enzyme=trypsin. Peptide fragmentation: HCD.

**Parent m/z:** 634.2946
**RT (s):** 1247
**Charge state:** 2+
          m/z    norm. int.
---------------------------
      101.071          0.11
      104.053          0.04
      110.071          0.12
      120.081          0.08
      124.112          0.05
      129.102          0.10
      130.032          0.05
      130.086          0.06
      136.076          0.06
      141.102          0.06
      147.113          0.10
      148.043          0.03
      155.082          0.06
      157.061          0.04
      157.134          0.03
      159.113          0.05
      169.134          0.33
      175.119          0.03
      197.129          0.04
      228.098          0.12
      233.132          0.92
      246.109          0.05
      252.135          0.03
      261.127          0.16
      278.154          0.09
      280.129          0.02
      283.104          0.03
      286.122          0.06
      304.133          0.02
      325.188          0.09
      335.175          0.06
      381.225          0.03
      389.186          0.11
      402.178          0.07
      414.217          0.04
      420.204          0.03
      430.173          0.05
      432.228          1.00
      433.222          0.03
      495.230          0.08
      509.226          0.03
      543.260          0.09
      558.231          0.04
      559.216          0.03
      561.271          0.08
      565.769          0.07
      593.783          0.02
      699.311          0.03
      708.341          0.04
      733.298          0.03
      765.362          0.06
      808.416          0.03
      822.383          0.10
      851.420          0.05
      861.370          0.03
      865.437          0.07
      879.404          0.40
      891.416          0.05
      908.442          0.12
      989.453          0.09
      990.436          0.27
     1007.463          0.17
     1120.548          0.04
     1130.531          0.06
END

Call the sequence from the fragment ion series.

The precursor ion (m/z 634.2946, charge 2+) has a neutral mass of 1266.575 Da.

Series: y; read from: C-terminus; start: water plus a proton (19.018):
y1 147.113: +128.095 = K
y2 278.154: +131.041 = M
y3 335.175: +57.021 = G
y4 432.228: +97.053 = P
y5 561.271: +129.043 = E
y6 708.341: +147.070 = F
y7 765.362: +57.021 = G
y8 822.383: +57.021 = G
y9 879.404: +57.021 = G
y10 1007.463: +128.059 = Q
y11 1120.548: +113.085 = L/I
The last y ion falls 147.03 short of MH+, which corresponds to M(+15.99)

From the N-terminus, the b series, with one proton (1.007) as its origin:
b2 261.127: +260.120 = possibly L/I + M(+15.99), or P + Y
b3 389.186: +128.059 = Q
b? 990.436: +601.250 = a stretch that the mass alone does not identify
Last b -> MH+ - H2O (whole peptide): 259.14 = possibly K + M

The matching peptide is M[Oxidation]IQGGGFEPGMK; 1266.574 Da is its calculated mass. Note that the steps do not separate L from I.

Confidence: high
Marked peaks:
| m/z | ion |
|---|---|
| 432.228 | y4+ |
| 233.132 | a2+ |
| 879.404 | y9+ |
| 990.436 | b10+ |
| 1007.463 | y10+ |
| 261.127 | b2+ |
| 101.071 | imm Q |
| 389.186 | b3+ |
| 147.113 | y1+ |
| 129.102 | y1-H2O+ |
| 822.383 | y8+ |
| 989.453 | y10-H2O+ |
| 543.260 | y5-H2O+ |
| 278.154 | y2+ |
| 325.188 | b3-CH4SO+ |
| 120.081 | imm F |
| 495.230 | y10-H2O++ |
| 561.271 | y5+ |
| 155.082 | internal PG |
| 335.175 | y3+ |
| 130.086 | y1-NH3+ |
| 286.122 | internal PGM |
| 765.362 | y7+ |
| 414.217 | y4-H2O+ |
| 197.129 | b2-CH4SO+ |
| 1120.548 | y11+ |
| 104.053 | imm M |
| 708.341 | y6+ |